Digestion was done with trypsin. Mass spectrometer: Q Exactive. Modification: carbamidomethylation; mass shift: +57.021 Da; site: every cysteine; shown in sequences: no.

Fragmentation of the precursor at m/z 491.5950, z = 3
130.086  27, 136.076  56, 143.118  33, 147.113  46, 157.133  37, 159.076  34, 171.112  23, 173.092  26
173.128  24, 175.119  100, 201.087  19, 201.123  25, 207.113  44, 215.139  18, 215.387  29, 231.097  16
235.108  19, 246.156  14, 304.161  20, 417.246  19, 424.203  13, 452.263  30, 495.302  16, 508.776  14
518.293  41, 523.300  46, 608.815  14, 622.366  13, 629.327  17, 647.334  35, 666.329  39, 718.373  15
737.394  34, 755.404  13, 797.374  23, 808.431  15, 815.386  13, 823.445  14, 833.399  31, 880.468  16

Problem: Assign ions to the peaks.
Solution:
143.12 AV-CO internal
171.11 AV internal
173.09 a2
175.12 y1
201.09 b2
215.14 TL internal
231.10 ET internal
304.16 y2
417.25 y3
452.26 b4-H2O
518.29 y4
523.30 b5-H2O
622.37 b6-H2O
629.33 y5-H2O
647.33 y5
718.37 y6
737.39 b7-H2O
755.40 b7
808.43 b8-H2O
815.39 y7-H2O
833.40 y7

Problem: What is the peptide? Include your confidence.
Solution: EALRAVDAETLER (confidence 0.99)